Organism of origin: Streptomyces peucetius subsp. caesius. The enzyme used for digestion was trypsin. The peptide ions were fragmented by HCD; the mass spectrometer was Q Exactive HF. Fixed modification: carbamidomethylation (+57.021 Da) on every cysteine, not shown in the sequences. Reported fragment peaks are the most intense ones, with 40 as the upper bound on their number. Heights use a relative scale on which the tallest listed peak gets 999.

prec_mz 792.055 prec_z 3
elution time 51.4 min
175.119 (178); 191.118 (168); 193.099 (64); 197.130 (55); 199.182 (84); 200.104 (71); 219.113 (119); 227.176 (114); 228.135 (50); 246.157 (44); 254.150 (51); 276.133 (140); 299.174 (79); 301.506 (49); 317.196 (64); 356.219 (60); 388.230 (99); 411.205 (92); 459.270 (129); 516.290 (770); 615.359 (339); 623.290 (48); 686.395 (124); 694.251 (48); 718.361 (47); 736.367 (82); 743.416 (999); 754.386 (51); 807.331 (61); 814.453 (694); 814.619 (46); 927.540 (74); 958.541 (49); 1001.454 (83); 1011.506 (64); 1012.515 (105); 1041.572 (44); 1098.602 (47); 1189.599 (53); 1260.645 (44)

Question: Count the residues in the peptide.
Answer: It has 25 residues.

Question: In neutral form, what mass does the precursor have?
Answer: Using (m/z − 1.00728) × 3, the mass is 2373.143 Da.

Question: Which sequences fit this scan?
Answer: AFGYTTLSCSSTGNLAGAVGAAAAR
Confidence: 99%

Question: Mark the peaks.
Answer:
175.119	y1 +R
246.157	y2 +A
317.196	y3 +A
388.230	y4 +A
459.270	y5 +A
516.290	y6 +G
615.359	y7 +V
686.395	y8 +A
743.416	y9 +G
814.453	y10 +A
927.540	y11 +L
1041.572	y12 +N
1098.602	y13 +G
219.113	b2 +AF
276.133	b3 +G
754.386	b7
1001.454	b9 +SC
623.290	b6-H2O
736.367	b7-H2O
191.118	a2
200.104	int AGA
228.135	int NL
299.174	int NLA

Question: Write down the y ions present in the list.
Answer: y1, y2, y3, y4, y5, y6, y7, y8, y9, y10, y11, y12 and y13.